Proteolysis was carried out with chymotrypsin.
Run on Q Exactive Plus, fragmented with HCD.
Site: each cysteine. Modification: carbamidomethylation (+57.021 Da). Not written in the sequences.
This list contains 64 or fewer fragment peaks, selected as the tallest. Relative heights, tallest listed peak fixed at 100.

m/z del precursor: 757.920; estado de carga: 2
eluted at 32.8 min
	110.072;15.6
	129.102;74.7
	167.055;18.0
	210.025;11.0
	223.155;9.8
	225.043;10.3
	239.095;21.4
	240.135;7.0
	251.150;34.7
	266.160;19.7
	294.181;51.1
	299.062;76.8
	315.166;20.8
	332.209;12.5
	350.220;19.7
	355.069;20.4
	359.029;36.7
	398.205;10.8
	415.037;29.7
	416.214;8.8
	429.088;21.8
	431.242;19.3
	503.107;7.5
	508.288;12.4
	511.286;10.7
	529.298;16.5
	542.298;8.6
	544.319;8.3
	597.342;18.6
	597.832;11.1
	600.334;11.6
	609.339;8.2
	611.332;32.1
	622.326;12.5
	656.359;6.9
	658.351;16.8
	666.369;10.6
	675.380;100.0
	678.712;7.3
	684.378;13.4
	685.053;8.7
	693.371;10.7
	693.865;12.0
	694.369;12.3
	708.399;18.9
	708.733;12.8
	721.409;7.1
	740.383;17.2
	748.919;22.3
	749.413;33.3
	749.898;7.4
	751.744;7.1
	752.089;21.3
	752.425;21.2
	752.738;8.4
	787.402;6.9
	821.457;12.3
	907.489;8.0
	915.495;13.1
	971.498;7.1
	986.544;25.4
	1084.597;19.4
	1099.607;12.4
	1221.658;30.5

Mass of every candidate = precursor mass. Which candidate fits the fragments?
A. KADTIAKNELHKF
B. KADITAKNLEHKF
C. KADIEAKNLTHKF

The answer is A.

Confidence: 99%
Ion assignments: 675.380: b12^2, 294.181: y2, 251.150: int. LH, 749.413: prec-17^2, 611.332: b11^2, 1221.658: b11, 986.544: y8, 748.919: prec-18^2, 315.166: b3, 266.160: int. HK, 1084.597: b10, 431.242: y3, 658.351: y11^2, 529.298: b5, 110.072: H immonium, 915.495: y7, 508.288: int. ELHK, 694.369: y12^2 isotope, 693.865: y12^2, 600.334: b6, 398.205: b4-18, 511.286: b5-18, 666.369: b12-18^2, 223.155: int. LH-28, 416.214: b4, 544.319: y4, 787.402: y6